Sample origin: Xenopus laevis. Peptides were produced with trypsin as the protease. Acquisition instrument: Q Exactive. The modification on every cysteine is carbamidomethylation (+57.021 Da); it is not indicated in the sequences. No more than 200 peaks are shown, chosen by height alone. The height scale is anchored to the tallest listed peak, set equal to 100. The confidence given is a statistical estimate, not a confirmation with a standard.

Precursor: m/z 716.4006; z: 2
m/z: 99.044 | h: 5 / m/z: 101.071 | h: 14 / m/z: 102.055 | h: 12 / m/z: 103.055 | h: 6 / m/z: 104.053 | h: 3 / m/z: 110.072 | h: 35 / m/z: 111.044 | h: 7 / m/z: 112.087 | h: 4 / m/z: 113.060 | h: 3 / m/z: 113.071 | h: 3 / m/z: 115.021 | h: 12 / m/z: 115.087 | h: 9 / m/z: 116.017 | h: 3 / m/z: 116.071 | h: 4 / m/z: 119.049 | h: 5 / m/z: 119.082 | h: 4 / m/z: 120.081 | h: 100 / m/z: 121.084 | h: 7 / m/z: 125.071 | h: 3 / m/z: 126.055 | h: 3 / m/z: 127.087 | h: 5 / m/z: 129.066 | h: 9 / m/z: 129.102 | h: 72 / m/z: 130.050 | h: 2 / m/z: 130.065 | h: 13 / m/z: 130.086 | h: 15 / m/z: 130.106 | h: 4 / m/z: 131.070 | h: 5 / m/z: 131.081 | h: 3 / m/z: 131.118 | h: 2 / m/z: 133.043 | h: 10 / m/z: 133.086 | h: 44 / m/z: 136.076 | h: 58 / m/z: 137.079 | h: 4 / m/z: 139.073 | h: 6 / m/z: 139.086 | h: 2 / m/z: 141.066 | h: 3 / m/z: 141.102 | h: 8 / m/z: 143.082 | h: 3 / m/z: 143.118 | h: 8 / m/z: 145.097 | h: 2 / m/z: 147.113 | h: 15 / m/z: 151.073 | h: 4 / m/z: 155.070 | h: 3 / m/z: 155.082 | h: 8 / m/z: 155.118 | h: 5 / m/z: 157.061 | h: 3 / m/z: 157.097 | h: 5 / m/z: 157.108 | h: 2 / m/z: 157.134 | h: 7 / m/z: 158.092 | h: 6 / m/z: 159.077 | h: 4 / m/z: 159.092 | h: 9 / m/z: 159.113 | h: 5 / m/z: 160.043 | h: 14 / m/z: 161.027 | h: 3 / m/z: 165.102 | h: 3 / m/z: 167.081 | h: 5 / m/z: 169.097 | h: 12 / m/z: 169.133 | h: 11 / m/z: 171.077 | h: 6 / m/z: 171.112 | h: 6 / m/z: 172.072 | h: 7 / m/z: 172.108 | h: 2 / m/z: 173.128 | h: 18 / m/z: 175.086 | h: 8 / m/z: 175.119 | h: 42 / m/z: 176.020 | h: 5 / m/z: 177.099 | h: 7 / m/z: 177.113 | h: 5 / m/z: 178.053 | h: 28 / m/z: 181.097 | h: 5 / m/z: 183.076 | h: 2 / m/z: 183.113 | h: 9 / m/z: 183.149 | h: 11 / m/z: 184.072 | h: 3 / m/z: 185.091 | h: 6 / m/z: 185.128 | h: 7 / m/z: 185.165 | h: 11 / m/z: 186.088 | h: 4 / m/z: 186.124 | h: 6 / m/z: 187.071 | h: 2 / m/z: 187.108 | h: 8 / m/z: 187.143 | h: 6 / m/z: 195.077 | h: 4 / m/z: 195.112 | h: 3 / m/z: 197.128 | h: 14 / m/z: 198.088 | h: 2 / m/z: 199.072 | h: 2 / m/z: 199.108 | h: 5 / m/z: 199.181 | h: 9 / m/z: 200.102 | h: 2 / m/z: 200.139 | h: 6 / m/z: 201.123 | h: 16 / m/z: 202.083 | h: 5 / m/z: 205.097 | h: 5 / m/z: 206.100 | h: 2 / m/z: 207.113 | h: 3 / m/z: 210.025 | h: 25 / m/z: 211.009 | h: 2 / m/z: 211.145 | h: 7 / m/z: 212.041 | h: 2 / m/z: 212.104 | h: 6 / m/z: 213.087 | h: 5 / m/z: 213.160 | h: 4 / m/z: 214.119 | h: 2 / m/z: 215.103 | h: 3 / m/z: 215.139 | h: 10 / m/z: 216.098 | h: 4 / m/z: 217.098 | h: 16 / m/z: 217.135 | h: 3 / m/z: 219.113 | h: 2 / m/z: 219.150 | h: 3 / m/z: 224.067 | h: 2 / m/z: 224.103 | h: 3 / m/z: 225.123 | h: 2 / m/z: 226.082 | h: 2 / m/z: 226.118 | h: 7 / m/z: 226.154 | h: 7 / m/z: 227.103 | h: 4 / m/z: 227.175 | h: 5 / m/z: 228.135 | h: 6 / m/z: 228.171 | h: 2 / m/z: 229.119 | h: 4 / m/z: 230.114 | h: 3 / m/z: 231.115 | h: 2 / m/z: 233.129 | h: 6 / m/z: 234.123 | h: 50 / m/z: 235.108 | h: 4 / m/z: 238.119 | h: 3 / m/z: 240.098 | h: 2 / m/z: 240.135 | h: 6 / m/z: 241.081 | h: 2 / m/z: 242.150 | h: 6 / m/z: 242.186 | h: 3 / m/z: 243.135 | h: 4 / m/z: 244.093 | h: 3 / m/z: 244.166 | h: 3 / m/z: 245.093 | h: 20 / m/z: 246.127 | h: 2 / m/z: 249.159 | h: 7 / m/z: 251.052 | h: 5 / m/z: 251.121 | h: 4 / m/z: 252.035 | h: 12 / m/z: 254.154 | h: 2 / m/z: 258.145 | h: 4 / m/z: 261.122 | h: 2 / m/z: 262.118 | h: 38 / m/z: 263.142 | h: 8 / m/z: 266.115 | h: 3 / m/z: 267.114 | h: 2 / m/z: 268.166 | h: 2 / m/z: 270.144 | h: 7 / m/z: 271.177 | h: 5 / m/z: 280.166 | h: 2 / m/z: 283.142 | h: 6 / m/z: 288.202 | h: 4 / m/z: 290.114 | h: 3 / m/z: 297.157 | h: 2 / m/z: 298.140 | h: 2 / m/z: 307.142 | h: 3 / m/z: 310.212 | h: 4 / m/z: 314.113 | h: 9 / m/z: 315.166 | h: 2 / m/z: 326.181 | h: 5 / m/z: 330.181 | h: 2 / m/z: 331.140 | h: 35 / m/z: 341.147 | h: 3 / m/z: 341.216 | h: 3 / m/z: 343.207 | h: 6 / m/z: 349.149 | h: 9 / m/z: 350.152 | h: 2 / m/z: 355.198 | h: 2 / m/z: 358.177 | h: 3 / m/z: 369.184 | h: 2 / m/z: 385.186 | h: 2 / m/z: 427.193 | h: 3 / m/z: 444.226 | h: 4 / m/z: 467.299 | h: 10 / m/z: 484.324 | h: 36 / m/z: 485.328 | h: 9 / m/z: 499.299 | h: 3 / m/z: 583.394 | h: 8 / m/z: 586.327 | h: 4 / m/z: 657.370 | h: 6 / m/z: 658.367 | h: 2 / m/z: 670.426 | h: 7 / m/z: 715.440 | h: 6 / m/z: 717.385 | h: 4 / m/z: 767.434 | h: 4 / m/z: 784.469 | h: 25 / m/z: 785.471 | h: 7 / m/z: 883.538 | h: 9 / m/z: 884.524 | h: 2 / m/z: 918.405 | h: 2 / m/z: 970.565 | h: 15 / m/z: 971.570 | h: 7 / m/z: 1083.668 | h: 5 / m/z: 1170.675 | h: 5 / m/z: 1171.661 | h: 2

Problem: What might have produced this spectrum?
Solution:
- NFSLSVNSVPVLR: 99%

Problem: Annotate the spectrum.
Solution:
175.119,y1
288.202,y2
484.324,y4
583.394,y5
670.426,y6
784.469,y7
883.538,y8
970.565,y9
1170.675,y11
262.118,b2
349.149,b3
157.108,y1-H2O
158.092,y1-NH3
271.177,y2-NH3
467.299,y4-NH3
767.434,y7-NH3
245.093,b2-NH3
331.140,b3-H2O
444.226,b4-H2O
234.123,a2
310.212,internal PVL
112.087,imm(R-NH3)
120.081,imm(F)
121.084,imm(F) isotope
350.152,b3 isotope
485.328,y4 isotope
785.471,y7 isotope
971.570,y9 isotope